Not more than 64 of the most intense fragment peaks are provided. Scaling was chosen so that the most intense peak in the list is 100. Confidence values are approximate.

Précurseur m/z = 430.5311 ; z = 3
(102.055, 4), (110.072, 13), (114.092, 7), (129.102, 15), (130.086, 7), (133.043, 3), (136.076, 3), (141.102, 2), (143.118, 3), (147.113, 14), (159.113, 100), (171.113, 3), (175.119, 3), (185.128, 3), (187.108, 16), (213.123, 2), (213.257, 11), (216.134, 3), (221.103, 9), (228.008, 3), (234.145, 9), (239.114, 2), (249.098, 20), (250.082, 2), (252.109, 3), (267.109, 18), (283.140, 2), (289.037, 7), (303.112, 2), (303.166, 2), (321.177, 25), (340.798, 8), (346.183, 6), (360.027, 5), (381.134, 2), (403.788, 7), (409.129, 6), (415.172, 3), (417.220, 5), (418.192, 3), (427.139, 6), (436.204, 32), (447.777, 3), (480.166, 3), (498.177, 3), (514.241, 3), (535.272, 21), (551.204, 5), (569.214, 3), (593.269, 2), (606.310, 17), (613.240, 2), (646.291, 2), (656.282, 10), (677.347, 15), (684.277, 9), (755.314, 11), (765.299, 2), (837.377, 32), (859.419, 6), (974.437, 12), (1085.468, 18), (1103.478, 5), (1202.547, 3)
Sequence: SVEHC[Carbamidomethyl]AAVDSSK, 0.99
Chemical formula: C51H84N16O21S; Theoretical neutral mass: 1288.5718 Da; Error: -0.2 ppm; Explained intensity: 80%; Cleavages seen: 11 of 11; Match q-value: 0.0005; Precursor neutral mass: 1288.571 Da
Matched peaks:
(102.055, 4) "imm(E)", (110.072, 13) "imm(H)", (114.092, 7) "n/a", (129.102, 15) "y1-H2O", (130.086, 7) "y1-NH3", (133.043, 3) "imm(C(cam))", (136.076, 3) "n/a", (141.102, 2) "n/a", (143.118, 3) "int(AV-CO)", (147.113, 14) "y1", (159.113, 100) "a2", (171.113, 3) "int(AV)", (175.119, 3) "n/a", (185.128, 3) "n/a", (187.108, 16) "b2", (213.123, 2) "n/a", (213.257, 11) "n/a", (216.134, 3) "y2-H2O", (221.103, 9) "n/a", (228.008, 3) "n/a", (234.145, 9) "y2", (239.114, 2) "int(EH-CO)", (249.098, 20) "int(EH-H2O)", (250.082, 2) "n/a", (252.109, 3) "n/a", (267.109, 18) "int(EH)", (283.140, 2) "n/a", (289.037, 7) "n/a", (303.112, 2) "int(C[Carbamidomethyl]AA)", (303.166, 2) "y3-H2O", (321.177, 25) "y3", (340.798, 8) "n/a", (346.183, 6) "n/a", (360.027, 5) "n/a", (381.134, 2) "n/a", (403.788, 7) "n/a", (409.129, 6) "int(EHC[Carbamidomethyl]-H2O)", (415.172, 3) "n/a", (417.220, 5) "n/a", (418.192, 3) "y4-H2O", (427.139, 6) "int(EHC[Carbamidomethyl])", (436.204, 32) "y4", (447.777, 3) "n/a", (480.166, 3) "n/a", (498.177, 3) "int(EHC[Carbamidomethyl]A)", (514.241, 3) "n/a", (535.272, 21) "y5", (551.204, 5) "n/a", (569.214, 3) "n/a", (593.269, 2) "y11-NH3^2", (606.310, 17) "y6", (613.240, 2) "b5", (646.291, 2) "n/a", (656.282, 10) "a6", (677.347, 15) "y7", (684.277, 9) "b6", (755.314, 11) "b7", (765.299, 2) "n/a", (837.377, 32) "y8", (859.419, 6) "n/a", (974.437, 12) "y9", (1085.468, 18) "y10-H2O", (1103.478, 5) "y10", (1202.547, 3) "y11"

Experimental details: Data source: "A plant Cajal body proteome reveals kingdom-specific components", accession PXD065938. Species sampled: Nicotiana benthamiana. Conditions of this sample: material: leaf; extract: streptavidin-enriched biotinylated proteins; treatment: biotin labelling; method: Q Exactive HF, top7; pooled peak list. For digestion, trypsin was used. Fragment m/z values are singly charged equivalents where a charge could be assigned, and as recorded otherwise.